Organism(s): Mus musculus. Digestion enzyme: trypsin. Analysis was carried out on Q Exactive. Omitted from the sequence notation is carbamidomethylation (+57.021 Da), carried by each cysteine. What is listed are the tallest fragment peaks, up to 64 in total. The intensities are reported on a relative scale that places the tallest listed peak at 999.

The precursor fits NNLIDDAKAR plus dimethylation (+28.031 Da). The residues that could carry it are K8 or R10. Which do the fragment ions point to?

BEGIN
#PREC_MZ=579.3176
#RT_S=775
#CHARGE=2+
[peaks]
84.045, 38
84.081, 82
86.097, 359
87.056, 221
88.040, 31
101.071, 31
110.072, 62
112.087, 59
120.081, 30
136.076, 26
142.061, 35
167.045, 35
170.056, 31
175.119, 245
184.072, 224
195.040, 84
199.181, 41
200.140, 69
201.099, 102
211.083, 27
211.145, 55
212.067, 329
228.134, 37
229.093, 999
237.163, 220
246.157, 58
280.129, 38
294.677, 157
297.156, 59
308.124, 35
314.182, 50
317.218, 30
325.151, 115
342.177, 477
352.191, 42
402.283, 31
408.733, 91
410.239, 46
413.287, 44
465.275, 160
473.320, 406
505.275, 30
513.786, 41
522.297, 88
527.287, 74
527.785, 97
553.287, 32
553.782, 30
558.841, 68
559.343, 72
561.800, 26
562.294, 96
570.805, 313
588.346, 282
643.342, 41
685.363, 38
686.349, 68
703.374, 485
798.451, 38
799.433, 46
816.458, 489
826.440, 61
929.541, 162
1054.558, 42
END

K8 is the site: NNLIDDAK(+28.03)AR. Fits K8, not R10: y1 at 175.119 and y2 at 246.157.

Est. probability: 90%
Peak annotations: y1 = 175.119 | y2 = 246.157 | y3 = 402.283 | y4 = 473.320 | y5 = 588.346 | y5 2+ = 294.677 | y6 = 703.374 | y6 2+ = 352.191 | y7 = 816.458 | y7 2+ = 408.733 | y8 = 929.541 | y8 2+ = 465.275 | y9 2+ = 522.297 | b2 = 229.093 | b3 = 342.177 | y6-H2O = 685.363 | y6-NH3 = 686.349 | y7-H2O = 798.451 | y7-NH3 = 799.433 | y9-NH3 2+ = 513.786 | b2-H2O = 211.083 | b2-NH3 = 212.067 | b3-NH3 = 325.151 | a1 = 87.056 | a2 = 201.099 | a3 = 314.182 | precursor-NH3 2+ = 570.805 | int NL-CO = 200.140 | int NL = 228.134 | imm L/I = 86.097 | imm D = 88.040 | imm R-NH3 = 112.087